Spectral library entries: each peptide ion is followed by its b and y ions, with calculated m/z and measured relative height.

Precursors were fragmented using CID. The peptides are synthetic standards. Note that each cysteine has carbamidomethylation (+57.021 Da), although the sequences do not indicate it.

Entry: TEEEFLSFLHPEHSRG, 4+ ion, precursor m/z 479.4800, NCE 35
(160.090, 1%)(y3(2+)) (195.763, 1%)(y5(3+)) (228.114, 1%)(y6(3+))
(231.098, 11%)(b2) (232.140, 2%)(y2) (273.800, 1%)(y7(3+))
(293.141, 1%)(y5(2+)) (319.172, 1%)(y3) (341.667, 5%)(y6(2+))
(360.140, 8%)(b3) (360.518, 8%)(y9(3+)) (389.528, 28%)(y10(3+))
(410.196, 11%)(y7(2+)) (427.223, 9%)(y11(3+)) (456.231, 3%)(y4)
(466.738, 27%)(y8(2+)) (489.183, 6%)(b4) (519.260, 1%)(y13(3+))
(540.273, 36%)(y9(2+)) (561.927, 1%)(b14(3+)) (562.274, 19%)(y14(3+))
(583.789, 100%)(y10(2+)) (585.274, 5%)(y5) (605.288, 2%)(y15(3+))
(617.293, 1%)(b10(2+)) (636.251, 33%)(b5) (640.331, 22%)(y11(2+))
(665.819, 1%)(b11(2+)) (682.327, 5%)(y6) (713.865, 5%)(y12(2+))
(730.341, 1%)(b12(2+)) (749.335, 6%)(b6) (778.386, 1%)(y13(2+))
(819.386, 1%)(y7) (836.367, 1%)(b7) (842.386, 1%)(b14(2+))
(920.437, 1%)(b15(2+)) (983.436, 1%)(b8) (1079.538, 1%)(y9)
(1096.520, 1%)(b9) (1279.654, 1%)(y11)

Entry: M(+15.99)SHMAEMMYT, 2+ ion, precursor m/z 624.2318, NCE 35
(235.075, 1%)(b2) (283.129, 15%)(y2) (352.131, 1%)(b6(2+))
(372.134, 1%)(b3) (414.169, 3%)(y3) (417.651, 1%)(b7(2+))
(483.171, 8%)(b8(2+)) (503.174, 2%)(b4) (507.198, 2%)(y8(2+))
(545.210, 5%)(y4) (550.714, 25%)(y9(2+)) (564.703, 100%)(b9(2+))
(574.211, 3%)(b5) (674.252, 1%)(y5) (703.254, 11%)(b6)
(745.290, 1%)(y6) (834.294, 15%)(b7) (876.330, 1%)(y7)
(965.335, 50%)(b8) (1100.421, 1%)(y9) (1128.398, 6%)(b9)

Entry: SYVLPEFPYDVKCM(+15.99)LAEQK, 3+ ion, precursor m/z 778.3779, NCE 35
(238.129, 1%)(y4(2+)) (251.103, 3%)(b2) (275.171, 1%)(y2)
(294.671, 1%)(y5(2+)) (350.171, 10%)(b3) (368.189, 1%)(y6(2+))
(404.214, 1%)(y3) (448.204, 1%)(y7(2+)) (463.255, 6%)(b4)
(475.251, 1%)(y4) (512.252, 1%)(y8(2+)) (560.308, 1%)(b5)
(561.786, 1%)(y9(2+)) (588.335, 1%)(y5) (689.350, 1%)(b6)
(700.831, 1%)(y11(2+)) (719.866, 1%)(b12(2+)) (735.371, 1%)(y6)
(749.357, 2%)(y12(2+)) (799.882, 1%)(b13(2+)) (822.892, 2%)(y13(2+))
(836.419, 1%)(b7) (873.399, 1%)(b14(2+)) (895.401, 1%)(y7)
(929.941, 1%)(b15(2+)) (933.472, 1%)(b8) (935.939, 100%)(y15(2+))
(965.460, 1%)(b16(2+)) (992.481, 24%)(y16(2+)) (1023.496, 1%)(y8)
(1029.981, 1%)(b17(2+)) (1094.010, 1%)(b18(2+)) (1096.535, 1%)(b9)
(1122.565, 1%)(y9) (1123.547, 1%)(y18(2+)) (1211.562, 1%)(b10)
(1310.630, 1%)(b11) (1400.655, 1%)(y11) (1438.725, 1%)(b12)
(1497.708, 1%)(y12) (1598.756, 1%)(b13)

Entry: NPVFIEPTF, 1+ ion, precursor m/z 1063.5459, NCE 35
(311.171, 3%)(b3) (364.187, 8%)(y3) (458.240, 19%)(b4)
(493.229, 6%)(y4) (571.324, 24%)(b5) (606.313, 2%)(y5)
(700.366, 100%)(b6) (753.382, 10%)(y6) (797.419, 3%)(b7)
(852.450, 2%)(y7) (898.467, 11%)(b8) (949.503, 7%)(y8)

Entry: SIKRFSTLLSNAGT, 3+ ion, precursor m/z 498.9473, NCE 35
(165.113, 1%)(b3(2+)) (177.087, 2%)(y2) (201.123, 11%)(b2)
(243.163, 1%)(b4(2+)) (248.124, 1%)(y3) (316.698, 3%)(b5(2+))
(329.218, 9%)(b3) (360.214, 4%)(b6(2+)) (362.167, 1%)(y4)
(410.737, 9%)(b7(2+)) (449.199, 8%)(y5) (467.279, 35%)(b8(2+))
(485.319, 2%)(b4) (523.821, 26%)(b9(2+)) (562.283, 1%)(y6)
(567.338, 7%)(b10(2+)) (583.812, 1%)(y11(2+)) (624.359, 44%)(b11(2+))
(632.388, 3%)(b5) (647.859, 1%)(y12(2+)) (659.878, 100%)(b12(2+))
(675.367, 1%)(y7) (688.388, 90%)(b13(2+)) (704.401, 1%)(y13(2+))
(719.420, 3%)(b6) (776.415, 1%)(y8) (820.468, 2%)(b7)
(863.447, 1%)(y9) (933.552, 3%)(b8) (1010.515, 1%)(y10)
(1046.636, 1%)(b9) (1133.668, 1%)(b10) (1247.711, 1%)(b11)

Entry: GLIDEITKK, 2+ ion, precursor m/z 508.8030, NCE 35
(147.113, 3%)(y1) (171.113, 8%)(b2) (245.173, 16%)(y4(2+))
(275.208, 5%)(y2) (284.197, 7%)(b3) (309.695, 1%)(y5(2+))
(367.208, 7%)(y6(2+)) (376.255, 18%)(y3) (399.224, 13%)(b4)
(423.750, 89%)(y7(2+)) (435.750, 4%)(b8(2+)) (480.292, 45%)(y8(2+))
(489.340, 13%)(y4) (528.266, 4%)(b5) (618.382, 36%)(y5)
(641.350, 5%)(b6) (733.409, 100%)(y6) (742.398, 25%)(b7)
(846.493, 44%)(y7) (870.493, 9%)(b8) (959.577, 1%)(y8)

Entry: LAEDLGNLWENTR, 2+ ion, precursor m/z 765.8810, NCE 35
(276.167, 6%)(y2) (314.171, 3%)(b3) (390.210, 21%)(y3)
(409.711, 1%)(y6(2+)) (429.198, 14%)(b4) (495.244, 1%)(y8(2+))
(519.252, 61%)(y4) (542.282, 21%)(b5) (551.786, 2%)(y9(2+))
(599.304, 9%)(b6) (609.299, 2%)(y10(2+)) (673.820, 20%)(y11(2+))
(705.331, 100%)(y5) (709.339, 6%)(y12(2+)) (713.346, 9%)(b7)
(818.416, 31%)(y6) (826.430, 31%)(b8) (932.458, 28%)(y7)
(989.480, 96%)(y8) (1012.510, 20%)(b9) (1102.564, 20%)(y9)
(1141.552, 11%)(b10) (1217.591, 18%)(y10) (1255.595, 7%)(b11)
(1346.634, 5%)(y11) (1356.643, 4%)(b12) (1417.671, 1%)(y12)

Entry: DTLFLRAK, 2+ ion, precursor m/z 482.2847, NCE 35
(147.113, 2%)(y1) (217.082, 12%)(b2) (218.150, 4%)(y2)
(244.171, 1%)(y4(2+)) (317.705, 6%)(y5(2+)) (330.166, 11%)(b3)
(374.247, 81%)(y6(2+)) (374.251, 81%)(y3) (409.232, 1%)(b7(2+))
(424.771, 88%)(y7(2+)) (477.234, 1%)(b4) (487.335, 25%)(y4)
(590.318, 2%)(b5) (634.404, 100%)(y5) (746.420, 8%)(b6)
(747.488, 33%)(y6) (817.457, 10%)(b7) (848.535, 1%)(y7)